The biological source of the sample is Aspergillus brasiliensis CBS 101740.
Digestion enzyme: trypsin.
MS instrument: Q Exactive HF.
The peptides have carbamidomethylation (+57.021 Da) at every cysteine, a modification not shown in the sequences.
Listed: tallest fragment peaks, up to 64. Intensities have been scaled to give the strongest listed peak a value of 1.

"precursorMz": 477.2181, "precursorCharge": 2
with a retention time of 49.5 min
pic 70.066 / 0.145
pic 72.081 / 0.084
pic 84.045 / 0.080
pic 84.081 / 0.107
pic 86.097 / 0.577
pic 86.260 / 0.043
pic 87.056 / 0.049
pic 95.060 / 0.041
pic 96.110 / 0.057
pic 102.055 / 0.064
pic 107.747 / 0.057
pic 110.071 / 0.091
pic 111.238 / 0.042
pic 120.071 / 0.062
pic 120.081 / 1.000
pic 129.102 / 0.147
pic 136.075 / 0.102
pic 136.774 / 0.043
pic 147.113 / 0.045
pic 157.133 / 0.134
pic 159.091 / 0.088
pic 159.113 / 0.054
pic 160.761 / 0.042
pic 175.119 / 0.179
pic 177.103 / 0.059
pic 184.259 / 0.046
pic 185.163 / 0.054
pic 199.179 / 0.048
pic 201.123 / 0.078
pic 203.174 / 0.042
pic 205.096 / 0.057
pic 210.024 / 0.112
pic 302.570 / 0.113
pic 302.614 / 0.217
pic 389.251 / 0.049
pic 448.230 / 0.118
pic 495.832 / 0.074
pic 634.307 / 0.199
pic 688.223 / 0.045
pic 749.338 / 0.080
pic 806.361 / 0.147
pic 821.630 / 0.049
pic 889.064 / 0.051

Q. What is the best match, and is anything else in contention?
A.
- FGDWCIR	0.99

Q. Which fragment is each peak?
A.
86.097	L/I immonium
120.081	F immonium
159.091	W immonium
175.119	y1
177.103	a2
205.096	b2
448.230	y3
634.307	y4
749.338	y5
806.361	y6